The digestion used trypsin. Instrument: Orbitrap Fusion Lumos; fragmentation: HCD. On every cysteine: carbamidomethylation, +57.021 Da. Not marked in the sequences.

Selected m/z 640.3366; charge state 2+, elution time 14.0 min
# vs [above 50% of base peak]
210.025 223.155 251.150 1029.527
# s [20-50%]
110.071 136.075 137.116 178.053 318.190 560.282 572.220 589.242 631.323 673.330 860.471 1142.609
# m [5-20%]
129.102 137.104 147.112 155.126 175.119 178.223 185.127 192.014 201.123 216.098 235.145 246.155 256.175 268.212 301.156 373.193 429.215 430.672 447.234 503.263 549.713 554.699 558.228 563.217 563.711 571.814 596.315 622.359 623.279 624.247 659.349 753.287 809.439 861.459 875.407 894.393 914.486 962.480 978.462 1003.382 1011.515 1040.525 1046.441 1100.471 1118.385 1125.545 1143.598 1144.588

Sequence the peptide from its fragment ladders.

Since the precursor at m/z 640.3366 has charge 2+, its neutral mass is 1278.659 Da.

y fragments, read from the C-terminus, starting with one water and one proton (19.018):
y1 155.126: +136.108 = K(+8.01)
y2 318.190: +163.064 = Y
y3 447.234: +129.044 = E
y5 673.330: +226.096 = possibly E + P
y6 809.439: +136.109 = K(+8.01)
y8 1029.527: +220.088 = possibly G + Y
y9 1142.609: +113.082 = L/I
Final y -> MH+: 137.06 = H

b ions read from the N-terminal end; the starting point is a proton (1.007):
b2 251.150: +250.143 = possibly H + L/I
b 962.480: +711.330 = a stretch of undetermined residues
b 1125.545: +163.065 = Y
Delta (MH+ - H2O - last b): 136.11 = K(+8.01)

Partial sequence: HL(220.088 Da)K[Label:13C(6)15N(2)](226.096 Da)EYK[Label:13C(6)15N(2)]. L is written for L/I.

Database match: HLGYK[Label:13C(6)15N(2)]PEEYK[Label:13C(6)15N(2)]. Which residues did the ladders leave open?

Gap 220.088 -> GY (220.085)
Gap 226.096 -> PE (226.095)
Total: 1278.658 Da calculated, 1278.659 Da from the precursor.

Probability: 99%
Peak assignments: 110.071 H immonium; 136.075 Y immonium; 137.116 y1-H2O; 155.126 y1; 223.155 a2; 251.150 b2; 318.190 y2; 447.234 y3; 571.814 y9(2+); 673.330 y5; 809.439 y6; 962.480 b8; 1011.515 y8-H2O; 1029.527 y8; 1125.545 b9; 1142.609 y9